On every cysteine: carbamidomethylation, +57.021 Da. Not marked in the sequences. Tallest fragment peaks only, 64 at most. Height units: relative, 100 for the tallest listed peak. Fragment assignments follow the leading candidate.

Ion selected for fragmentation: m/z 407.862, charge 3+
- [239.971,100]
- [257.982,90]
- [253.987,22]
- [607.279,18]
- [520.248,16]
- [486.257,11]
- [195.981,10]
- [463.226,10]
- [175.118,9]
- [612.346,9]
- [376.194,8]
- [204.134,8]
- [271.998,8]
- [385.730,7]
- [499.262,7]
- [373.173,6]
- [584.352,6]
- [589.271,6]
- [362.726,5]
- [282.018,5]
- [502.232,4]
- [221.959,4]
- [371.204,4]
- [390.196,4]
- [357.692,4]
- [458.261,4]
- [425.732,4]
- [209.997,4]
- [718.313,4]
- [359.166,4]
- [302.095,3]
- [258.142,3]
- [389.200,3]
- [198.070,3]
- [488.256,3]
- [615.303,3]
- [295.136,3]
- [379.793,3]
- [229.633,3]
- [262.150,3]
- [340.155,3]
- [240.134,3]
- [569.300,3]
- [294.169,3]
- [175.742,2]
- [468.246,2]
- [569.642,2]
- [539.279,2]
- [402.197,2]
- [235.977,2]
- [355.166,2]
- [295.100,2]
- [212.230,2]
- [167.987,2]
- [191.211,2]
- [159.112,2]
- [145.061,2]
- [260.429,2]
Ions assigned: 607.28 y6 | 520.25 y5 | 486.26 b4 | 463.23 y4 | 175.12 y1 | 376.19 y3 | 373.17 b3 | 589.27 y6-H2O | 502.23 y5-H2O | 458.26 a4 | 718.31 y7-H2O | 359.17 y3-NH3 | 258.14 b2 | 615.30 b5 | 295.14 y6-H2O²⁺ | 262.15 y2 | 240.13 b2-H2O | 468.25 b4-H2O | 355.17 b3-H2O
Shortlist: {"KEDIESGSNSR": "99%"}
Mods: none | Observed mass: 1220.564 Da

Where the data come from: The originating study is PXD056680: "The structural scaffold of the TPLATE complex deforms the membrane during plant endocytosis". The analysed material came from Arabidopsis thaliana. Purified TPLATE complex crosslinked with DSSO in solution, reduced, alkylated, Trypsin/LysC digested; nanoLC on 50 cm μPAC C18 column, Orbitrap Fusion Lumos data-dependent acquisition with stepped HCD. Proteins were subjected to digestion with trypsin.